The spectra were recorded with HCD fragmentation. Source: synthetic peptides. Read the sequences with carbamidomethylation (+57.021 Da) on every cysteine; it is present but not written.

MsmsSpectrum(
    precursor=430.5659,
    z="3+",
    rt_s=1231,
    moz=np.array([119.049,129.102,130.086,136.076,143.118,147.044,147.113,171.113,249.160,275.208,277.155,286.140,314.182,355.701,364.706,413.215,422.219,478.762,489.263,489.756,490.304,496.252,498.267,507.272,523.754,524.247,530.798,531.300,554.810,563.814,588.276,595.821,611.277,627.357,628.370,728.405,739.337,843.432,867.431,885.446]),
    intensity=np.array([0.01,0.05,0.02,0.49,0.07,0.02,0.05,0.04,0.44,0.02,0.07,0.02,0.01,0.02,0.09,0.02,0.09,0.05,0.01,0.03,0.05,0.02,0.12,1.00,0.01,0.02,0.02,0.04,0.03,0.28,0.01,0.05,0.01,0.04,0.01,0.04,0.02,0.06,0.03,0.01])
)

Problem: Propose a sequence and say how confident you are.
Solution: YLGLDTHSQKK - 0.99

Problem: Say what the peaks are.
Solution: y1-H2O (129.102), y1-NH3 (130.086), Imm-Y (136.076), LG-CO internal (143.118), y1 (147.113), LG internal (171.113), a2 (249.160), y2 (275.208), b2 (277.155), GLD internal (286.140), y5²⁺ (314.182), y6-H2O²⁺ (355.701), y6²⁺ (364.706), y7-H2O²⁺ (413.215), y7²⁺ (422.219), y8²⁺ (478.762), y9-H2O²⁺ (498.267), y9²⁺ (507.272), y10-H2O²⁺ (554.810), y10²⁺ (563.814), y5 (627.357), y6 (728.405), y7 (843.432)

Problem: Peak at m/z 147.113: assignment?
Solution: m/z 147.113 is y1: the last residue (K), charge 1+.

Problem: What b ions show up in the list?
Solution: b2.

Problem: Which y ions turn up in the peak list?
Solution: y1, y2, y5, y6, y7, y8, y9 and y10.